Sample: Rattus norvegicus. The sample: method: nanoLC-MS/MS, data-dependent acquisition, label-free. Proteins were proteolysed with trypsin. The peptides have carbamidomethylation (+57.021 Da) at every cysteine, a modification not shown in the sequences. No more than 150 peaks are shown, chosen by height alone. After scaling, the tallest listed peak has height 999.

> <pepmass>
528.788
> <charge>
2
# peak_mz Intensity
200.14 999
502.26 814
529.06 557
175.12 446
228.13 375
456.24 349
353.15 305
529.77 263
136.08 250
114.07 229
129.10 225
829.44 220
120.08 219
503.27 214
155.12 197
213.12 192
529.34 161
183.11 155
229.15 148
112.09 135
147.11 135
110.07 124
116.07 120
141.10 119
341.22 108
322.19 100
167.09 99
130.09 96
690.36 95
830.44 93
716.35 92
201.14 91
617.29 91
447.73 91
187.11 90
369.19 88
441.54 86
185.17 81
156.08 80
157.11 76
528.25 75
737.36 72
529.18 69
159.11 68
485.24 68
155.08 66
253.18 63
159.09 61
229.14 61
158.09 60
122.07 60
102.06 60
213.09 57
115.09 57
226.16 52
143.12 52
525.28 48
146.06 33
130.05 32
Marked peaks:
| m/z | ion |
|---|---|
| 102.06 | E immonium |
| 112.09 | R-17 immonium |
| 157.11 | y1-18 |
| 158.09 | y1-17 |
| 175.12 | y1 |
| 200.14 | a2 |
| 201.14 | a2 M+1 |
| 213.09 | DP internal |
| 228.13 | b2 |
| 229.14 | b2 M+1 |
| 341.22 | b3 |
| 485.24 | y4-17 |
| 502.26 | y4 |
| 503.27 | y4 M+1 |
| 617.29 | y5 |
| 716.35 | y6 |
| 829.44 | y7 |
| 830.44 | y7 M+1 |
ID: NILVDPTER
Confidence in the match: near certain, 99%
PTMs: none; Bonds covered: 5 of 8; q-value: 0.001; Protein match: Pro-epidermal growth factor (Egf, P07522); Protein positions: 163-171; Species: Rattus norvegicus; Precursor neutral mass: 1055.561 Da; Cleavage: one end was not made by the enzyme